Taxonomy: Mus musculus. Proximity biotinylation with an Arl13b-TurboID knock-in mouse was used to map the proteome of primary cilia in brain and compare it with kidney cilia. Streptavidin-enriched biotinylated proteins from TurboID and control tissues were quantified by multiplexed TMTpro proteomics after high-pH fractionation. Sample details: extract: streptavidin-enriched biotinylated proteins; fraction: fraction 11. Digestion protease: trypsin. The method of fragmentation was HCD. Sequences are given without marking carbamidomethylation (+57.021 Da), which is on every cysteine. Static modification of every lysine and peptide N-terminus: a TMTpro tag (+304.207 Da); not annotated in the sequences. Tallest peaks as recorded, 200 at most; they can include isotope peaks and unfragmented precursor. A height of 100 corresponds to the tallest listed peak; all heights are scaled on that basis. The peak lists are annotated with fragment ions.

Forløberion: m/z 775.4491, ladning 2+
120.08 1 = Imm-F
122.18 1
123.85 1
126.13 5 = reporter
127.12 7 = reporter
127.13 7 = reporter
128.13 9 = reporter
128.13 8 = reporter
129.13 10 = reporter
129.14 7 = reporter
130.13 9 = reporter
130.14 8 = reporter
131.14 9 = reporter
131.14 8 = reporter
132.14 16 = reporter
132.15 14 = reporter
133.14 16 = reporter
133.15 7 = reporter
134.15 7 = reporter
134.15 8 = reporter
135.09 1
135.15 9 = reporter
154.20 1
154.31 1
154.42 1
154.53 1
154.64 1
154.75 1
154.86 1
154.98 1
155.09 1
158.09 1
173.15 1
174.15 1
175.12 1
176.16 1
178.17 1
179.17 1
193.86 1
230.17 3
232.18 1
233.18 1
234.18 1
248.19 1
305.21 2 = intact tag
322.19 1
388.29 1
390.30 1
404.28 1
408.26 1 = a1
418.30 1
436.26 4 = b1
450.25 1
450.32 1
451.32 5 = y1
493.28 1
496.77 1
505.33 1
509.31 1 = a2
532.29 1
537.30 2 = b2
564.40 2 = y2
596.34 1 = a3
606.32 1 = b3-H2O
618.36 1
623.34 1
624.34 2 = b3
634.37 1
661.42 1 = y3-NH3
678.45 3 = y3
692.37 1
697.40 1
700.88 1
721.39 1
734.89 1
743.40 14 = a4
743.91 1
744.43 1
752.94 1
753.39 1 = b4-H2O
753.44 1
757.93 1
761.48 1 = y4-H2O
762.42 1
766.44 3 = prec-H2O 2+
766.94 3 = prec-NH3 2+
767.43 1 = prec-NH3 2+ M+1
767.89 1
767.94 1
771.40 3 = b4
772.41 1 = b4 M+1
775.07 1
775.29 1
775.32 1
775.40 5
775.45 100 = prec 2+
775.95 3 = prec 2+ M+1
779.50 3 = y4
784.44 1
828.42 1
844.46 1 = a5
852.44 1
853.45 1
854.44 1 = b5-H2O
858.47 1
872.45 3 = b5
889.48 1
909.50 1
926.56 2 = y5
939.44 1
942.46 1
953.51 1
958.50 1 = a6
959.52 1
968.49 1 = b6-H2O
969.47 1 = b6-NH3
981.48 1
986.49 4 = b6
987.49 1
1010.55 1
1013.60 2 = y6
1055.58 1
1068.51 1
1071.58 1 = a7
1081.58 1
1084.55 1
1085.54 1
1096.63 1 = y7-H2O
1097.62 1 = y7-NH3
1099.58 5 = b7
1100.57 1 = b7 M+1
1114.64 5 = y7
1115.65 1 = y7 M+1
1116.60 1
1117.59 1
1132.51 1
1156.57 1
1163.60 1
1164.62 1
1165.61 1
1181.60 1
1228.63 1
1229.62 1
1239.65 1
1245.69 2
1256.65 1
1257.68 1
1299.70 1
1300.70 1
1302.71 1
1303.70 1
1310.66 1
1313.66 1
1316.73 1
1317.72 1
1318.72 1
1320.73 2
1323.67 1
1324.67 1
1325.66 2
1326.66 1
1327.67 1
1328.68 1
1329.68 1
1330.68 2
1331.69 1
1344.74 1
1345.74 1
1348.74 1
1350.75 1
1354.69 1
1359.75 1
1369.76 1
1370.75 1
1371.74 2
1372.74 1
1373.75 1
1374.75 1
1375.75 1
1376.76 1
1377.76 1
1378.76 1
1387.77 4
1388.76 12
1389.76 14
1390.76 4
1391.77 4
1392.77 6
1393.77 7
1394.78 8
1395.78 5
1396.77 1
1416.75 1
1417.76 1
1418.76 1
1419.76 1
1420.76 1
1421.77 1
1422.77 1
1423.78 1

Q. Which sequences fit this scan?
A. {"MTSFTNLK": "99%"}

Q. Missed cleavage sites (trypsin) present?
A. No, none.

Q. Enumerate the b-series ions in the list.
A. b1, b2, b3, b4, b5, b6 and b7.